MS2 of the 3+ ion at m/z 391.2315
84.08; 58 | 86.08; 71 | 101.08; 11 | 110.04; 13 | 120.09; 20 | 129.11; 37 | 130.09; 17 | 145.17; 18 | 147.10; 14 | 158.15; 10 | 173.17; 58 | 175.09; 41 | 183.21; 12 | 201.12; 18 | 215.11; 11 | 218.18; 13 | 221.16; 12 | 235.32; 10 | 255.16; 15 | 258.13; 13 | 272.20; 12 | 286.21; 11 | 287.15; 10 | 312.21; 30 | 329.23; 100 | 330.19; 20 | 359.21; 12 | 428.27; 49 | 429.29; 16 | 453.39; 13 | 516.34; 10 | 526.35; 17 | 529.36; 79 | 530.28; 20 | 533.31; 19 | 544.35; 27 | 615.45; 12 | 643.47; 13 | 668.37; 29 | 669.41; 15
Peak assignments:
101.08,a1+
158.15,y1-NH3+
175.09,y1+
255.16,y2-NH3+
272.20,y2+
312.21,y3-NH3+
329.23,y3+
428.27,y4+
429.29,y4+ isotope
526.35,b6-H2O+
529.36,y5+
530.28,y5+ isotope
544.35,b6+
643.47,b7+
668.37,y7-NH3+
669.41,y7-NH3+ isotope
Proposed sequence: KTGVTGVTVGPR
Confidence: 0.99
Mods: none
Monoisotopic mass: 1170.6721 Da
Precursor mass error: +0.5 ppm
Intensity explained: 49%
Cleavages seen: 6 of 11
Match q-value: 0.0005
Observed mass: 1170.673 Da

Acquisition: The sample was sourced from Toxoplasma gondii. Proteins were proteolysed with trypsin. Spectra from Orbitrap Eclipse. MS2 resolution: low (0.5 m/z tolerance).